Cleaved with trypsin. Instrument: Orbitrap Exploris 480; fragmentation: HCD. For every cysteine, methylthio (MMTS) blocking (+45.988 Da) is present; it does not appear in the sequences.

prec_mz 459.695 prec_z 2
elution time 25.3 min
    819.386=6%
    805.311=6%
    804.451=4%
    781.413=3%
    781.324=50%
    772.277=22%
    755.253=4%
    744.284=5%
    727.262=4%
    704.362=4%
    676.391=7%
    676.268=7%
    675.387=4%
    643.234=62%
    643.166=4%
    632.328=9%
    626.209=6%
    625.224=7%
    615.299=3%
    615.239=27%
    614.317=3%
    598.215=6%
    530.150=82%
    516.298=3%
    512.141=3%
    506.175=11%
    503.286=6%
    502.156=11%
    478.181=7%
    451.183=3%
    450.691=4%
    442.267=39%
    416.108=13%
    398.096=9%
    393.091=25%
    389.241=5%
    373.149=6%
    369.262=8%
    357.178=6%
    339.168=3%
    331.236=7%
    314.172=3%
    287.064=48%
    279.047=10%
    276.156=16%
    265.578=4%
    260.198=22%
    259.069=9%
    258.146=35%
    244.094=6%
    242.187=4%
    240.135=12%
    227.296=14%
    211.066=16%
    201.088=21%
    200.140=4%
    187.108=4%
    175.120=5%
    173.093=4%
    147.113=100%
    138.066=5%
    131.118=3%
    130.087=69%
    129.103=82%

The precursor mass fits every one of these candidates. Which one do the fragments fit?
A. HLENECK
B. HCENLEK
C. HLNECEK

B

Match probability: 99%
Explained peaks: y(1)+ = 147.113 | y(1)-H2O+ = 129.103 | b(4)+ = 530.150 | y(1)-NH3+ = 130.087 | b(5)+ = 643.234 | y(6)+ = 781.324 | b(2)+ = 287.064 | y(2)-H2O+ = 258.146 | a(5)+ = 615.239 | int CEN = 393.091 | b(6)+ = 772.277 | y(2)+ = 276.156 | b(3)+ = 416.108 | a(4)+ = 502.156 | int CENL = 506.175 | int CE = 279.047 | a(2)+ = 259.069 | b(3)-H2O+ = 398.096 | y(5)+ = 632.328 | b(5)-H2O+ = 625.224 | b(5)-NH3+ = 626.209 | y(4)+ = 503.286 | int EN = 244.094 | int ENL = 357.178 | a(6)+ = 744.284 | y(3)+ = 389.241 | parent-H2O++ = 450.691 | b(6)-NH3+ = 755.253 | b(4)++ = 265.578 | y(5)-NH3+ = 615.299 | parent-NH3++ = 451.183 | int ENL-H2O = 339.168 | b(4)-H2O+ = 512.141 | y(5)-H2O+ = 614.317